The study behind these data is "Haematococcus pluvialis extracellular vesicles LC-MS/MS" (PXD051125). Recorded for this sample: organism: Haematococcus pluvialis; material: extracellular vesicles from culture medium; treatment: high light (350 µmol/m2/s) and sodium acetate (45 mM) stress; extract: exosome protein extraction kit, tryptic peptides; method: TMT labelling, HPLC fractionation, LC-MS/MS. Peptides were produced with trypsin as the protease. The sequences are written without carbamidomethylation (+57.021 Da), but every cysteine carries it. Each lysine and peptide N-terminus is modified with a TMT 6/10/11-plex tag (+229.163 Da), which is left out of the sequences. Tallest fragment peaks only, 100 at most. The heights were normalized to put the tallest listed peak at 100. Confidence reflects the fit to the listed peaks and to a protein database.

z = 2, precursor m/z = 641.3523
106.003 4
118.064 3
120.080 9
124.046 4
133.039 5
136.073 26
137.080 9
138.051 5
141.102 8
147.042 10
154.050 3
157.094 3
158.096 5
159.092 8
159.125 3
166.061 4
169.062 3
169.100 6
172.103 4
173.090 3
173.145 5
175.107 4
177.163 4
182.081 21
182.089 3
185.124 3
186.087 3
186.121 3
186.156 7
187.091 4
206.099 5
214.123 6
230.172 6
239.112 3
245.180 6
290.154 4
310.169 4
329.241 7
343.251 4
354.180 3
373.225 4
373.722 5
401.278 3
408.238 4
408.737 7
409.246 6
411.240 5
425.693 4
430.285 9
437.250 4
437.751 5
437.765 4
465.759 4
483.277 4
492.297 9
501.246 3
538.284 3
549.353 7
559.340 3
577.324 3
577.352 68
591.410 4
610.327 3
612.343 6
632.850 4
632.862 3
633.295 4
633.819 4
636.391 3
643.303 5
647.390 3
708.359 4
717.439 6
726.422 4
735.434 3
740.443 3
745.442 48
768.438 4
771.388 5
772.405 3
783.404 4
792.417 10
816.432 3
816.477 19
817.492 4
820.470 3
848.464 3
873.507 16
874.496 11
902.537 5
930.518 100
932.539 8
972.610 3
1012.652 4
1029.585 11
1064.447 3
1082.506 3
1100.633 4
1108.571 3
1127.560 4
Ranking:
#1 VTFPAAGGVAY - 0.99
Chemical formula: C58[13C]4H93N12[15N]O16; Calculated monoisotopic mass: 1280.6968 Da; Explained intensity: 49%; Bond coverage: 9 of 10; Observed mass: 1280.690 Da; Cleavage: one end was not made by the enzyme; Residues whose order the peaks leave open: P4-A5
Marked peaks:
mz,ion
120.08,imm(F)
136.07,imm(Y)
182.08,y1
186.09,int AGG
230.17,intact tag
329.24,b1
430.29,b2
549.35,a3
559.34,b3-18
577.35,b3
632.85,parent-17^2+
745.44,b5
816.48,b6
873.51,b7
930.52,b8
1029.59,b9
1100.63,b10